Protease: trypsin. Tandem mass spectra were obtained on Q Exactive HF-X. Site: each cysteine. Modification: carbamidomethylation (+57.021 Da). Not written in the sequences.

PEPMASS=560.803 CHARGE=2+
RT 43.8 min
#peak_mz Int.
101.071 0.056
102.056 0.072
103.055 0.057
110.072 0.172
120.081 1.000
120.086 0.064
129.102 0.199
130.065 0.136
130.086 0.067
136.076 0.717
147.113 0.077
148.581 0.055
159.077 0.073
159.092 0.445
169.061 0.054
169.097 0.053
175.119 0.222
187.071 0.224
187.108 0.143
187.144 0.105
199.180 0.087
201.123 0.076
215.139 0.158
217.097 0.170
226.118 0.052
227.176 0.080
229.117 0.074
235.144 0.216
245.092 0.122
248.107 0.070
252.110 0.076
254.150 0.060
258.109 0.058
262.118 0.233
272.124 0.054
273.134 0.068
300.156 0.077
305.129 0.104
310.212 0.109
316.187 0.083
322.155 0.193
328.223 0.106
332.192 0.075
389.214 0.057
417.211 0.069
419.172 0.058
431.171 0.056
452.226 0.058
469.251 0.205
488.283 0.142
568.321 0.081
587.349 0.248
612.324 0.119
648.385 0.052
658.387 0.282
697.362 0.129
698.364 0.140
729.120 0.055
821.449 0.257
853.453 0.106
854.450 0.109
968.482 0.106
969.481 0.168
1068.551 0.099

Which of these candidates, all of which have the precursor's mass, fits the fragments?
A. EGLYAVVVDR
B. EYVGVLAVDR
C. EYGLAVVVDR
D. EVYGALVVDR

Best fit: A

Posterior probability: 0.99
Fragment ions: y1 at 175.119; y3 at 389.214; y4 at 488.283; y5 at 587.349; y6 at 658.387; y7 at 821.449; b2 at 187.071; b3 at 300.156; b2-H2O at 169.061; a1 at 102.056; a2 at 159.077; immonium Y at 136.076
Looks chimeric with: FNWYVDGVEVHNAK (3+), giving y1 at 147.113; b2 at 262.118; y3 at 332.192; y4 at 469.251; y5 at 568.321; y6 at 697.362; y8 at 853.453; y9 at 968.482